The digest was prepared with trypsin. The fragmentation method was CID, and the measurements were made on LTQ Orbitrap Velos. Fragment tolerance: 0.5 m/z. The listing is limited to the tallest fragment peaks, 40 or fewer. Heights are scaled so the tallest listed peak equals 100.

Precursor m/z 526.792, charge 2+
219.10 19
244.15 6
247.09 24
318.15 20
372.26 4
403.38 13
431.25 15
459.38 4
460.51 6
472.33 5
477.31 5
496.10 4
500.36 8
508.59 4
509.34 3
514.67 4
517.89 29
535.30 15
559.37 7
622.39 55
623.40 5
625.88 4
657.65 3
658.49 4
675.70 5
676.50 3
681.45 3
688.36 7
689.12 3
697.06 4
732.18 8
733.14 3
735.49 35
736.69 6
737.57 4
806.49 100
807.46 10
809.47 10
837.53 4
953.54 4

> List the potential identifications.
VFALSYQPK
Est. probability: 99%

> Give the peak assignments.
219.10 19 a(2)
244.15 6 y(2)
247.09 24 b(2)
318.15 20 b(3)
372.26 4 y(3)
403.38 13 unknown
431.25 15 b(4)
459.38 4 unknown
460.51 6 unknown
472.33 5 unknown
477.31 5 y(8)++
496.10 4 unknown
500.36 8 b(5)-H2O
508.59 4 unknown
509.34 3 unknown
514.67 4 unknown
517.89 29 parent-H2O++
535.30 15 y(4)
559.37 7 unknown
622.39 55 y(5)
623.40 5 y(5) 13C
625.88 4 unknown
657.65 3 unknown
658.49 4 unknown
675.70 5 unknown
676.50 3 unknown
681.45 3 b(6)
688.36 7 unknown
689.12 3 unknown
697.06 4 unknown
732.18 8 unknown
733.14 3 unknown
735.49 35 y(6)
736.69 6 unknown
737.57 4 unknown
806.49 100 y(7)
807.46 10 y(7) 13C
809.47 10 b(7)
837.53 4 unknown
953.54 4 y(8)

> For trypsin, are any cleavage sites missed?
Missed cleavages: none.

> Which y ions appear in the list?
y2, y3, y4, y5, y6, y7 and y8.

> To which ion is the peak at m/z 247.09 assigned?
Peak m/z 247.09 -> b(2): the first 2 residues (VF), charge 1+.